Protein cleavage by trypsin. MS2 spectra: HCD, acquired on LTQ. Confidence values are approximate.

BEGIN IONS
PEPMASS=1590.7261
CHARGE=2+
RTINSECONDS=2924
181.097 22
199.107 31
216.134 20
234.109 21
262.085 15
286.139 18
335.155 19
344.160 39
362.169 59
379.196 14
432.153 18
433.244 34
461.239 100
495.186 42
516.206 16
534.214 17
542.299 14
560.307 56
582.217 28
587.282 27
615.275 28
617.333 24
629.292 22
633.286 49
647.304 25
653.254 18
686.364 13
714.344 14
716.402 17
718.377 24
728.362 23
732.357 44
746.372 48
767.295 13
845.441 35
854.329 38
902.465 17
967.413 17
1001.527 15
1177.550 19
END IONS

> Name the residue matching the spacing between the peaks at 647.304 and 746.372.
gap=99.068; residue=valine (V); residue mass=99.068

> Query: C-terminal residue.
N (asparagine).

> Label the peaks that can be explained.
int PTYV = 461.239 | int PTY = 362.169 | int PTYVV = 560.307 | b7 = 746.372 | y4 = 495.186 | int PTY-18 = 344.160 | y8 = 854.329 | b8 = 845.441 | y5 = 582.217 | b6 = 647.304 | a7 = 718.377 | b7-18 = 728.362 | b6-18 = 629.292 | y2 = 234.109 | y3 = 335.155 | y11 = 1177.550 | y6 = 653.254 | b3 = 286.139 | y9 = 967.413 | b9 = 902.465 | b10 = 1001.527 | y7 = 767.295

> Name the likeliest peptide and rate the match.
GDIPTYVVGVNADAYSHDEPIISNASC(+57.02)TTN [99%]

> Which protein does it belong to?
Glyceraldehyde-3-phosphate dehydrogenase GAPA1, chloroplastic (GAPA1, P25856), residues 187 to 216 (shared; other genes: 1).

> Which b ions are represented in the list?
b3, b6, b7, b8, b9 and b10.

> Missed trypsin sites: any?
No missed sites.

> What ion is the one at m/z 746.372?
That peak, m/z 746.372, is b7: the first 7 residues (GDIPTYV), charge 1+.